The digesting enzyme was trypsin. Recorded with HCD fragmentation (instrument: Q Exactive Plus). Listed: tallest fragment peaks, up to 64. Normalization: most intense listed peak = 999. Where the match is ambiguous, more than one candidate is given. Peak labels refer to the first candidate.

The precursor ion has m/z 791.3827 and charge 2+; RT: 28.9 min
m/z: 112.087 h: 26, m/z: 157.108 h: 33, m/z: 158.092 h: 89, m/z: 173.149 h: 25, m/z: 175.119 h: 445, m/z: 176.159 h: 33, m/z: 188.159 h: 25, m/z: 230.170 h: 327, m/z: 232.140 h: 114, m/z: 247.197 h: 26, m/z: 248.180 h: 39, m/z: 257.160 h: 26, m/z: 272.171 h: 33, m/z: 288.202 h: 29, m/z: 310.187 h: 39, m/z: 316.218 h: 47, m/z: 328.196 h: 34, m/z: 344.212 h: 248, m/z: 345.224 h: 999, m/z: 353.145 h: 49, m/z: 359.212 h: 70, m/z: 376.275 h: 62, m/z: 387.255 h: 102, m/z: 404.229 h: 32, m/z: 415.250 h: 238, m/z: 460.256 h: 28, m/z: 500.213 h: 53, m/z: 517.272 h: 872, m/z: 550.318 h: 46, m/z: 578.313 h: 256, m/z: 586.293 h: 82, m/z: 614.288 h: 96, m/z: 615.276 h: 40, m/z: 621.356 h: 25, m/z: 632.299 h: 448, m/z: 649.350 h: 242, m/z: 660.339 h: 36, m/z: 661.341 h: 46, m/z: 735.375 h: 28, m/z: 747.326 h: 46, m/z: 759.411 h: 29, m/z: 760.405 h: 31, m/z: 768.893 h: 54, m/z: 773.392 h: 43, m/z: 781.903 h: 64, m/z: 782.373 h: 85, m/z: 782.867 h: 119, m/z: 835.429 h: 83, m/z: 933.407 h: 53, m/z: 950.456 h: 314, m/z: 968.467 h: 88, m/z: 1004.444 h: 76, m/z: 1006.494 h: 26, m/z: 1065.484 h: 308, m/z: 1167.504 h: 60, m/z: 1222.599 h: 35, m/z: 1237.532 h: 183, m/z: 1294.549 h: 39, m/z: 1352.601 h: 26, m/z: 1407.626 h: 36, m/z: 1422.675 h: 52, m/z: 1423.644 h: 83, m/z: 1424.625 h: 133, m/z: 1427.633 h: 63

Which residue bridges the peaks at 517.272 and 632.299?
The residue mass of asparagine (N) with deamidation is 115.027, which matches the gap of 115.027.

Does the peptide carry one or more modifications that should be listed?
Yes, namely a TMT 6/10/11-plex tag on the N-terminus and deamidation on N7.

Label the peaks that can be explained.
175.119: y1 +R, 288.202: y2 +L, 345.224: y3 +G, 517.272: y5 +GD, 632.299: y6 +N(+0.98), 747.326: y7 +D, 933.407: y8 +W, 1004.444: y9 +A, 1167.504: y10 +Y, 344.212: b1 +(+229.16)-N, 415.250: b2 +A, 578.313: b3 +Y, 649.350: b4 +A, 835.429: b5 +W, 950.456: b6 +D, 1065.484: b7 +N(+0.98), 1237.532: b9 +GD, 1294.549: b10 +G, 1407.626: b11 +L, 157.108: y1-H2O, 158.092: y1-NH3, 328.196: y3-NH3, 614.288: y6-H2O, 615.276: y6-NH3, 316.218: a1, 387.255: a2, 550.318: a3, 621.356: a4, 782.373: p-H2O++, 782.867: p-NH3++, 112.087: imm. R-NH3, 230.170: whole tag

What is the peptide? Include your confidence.
(+229.16)-NAYAWDN(+0.98)GDGLR
Assignment confidence: 0.99

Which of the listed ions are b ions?
b1, b2, b3, b4, b5, b6, b7, b9, b10 and b11.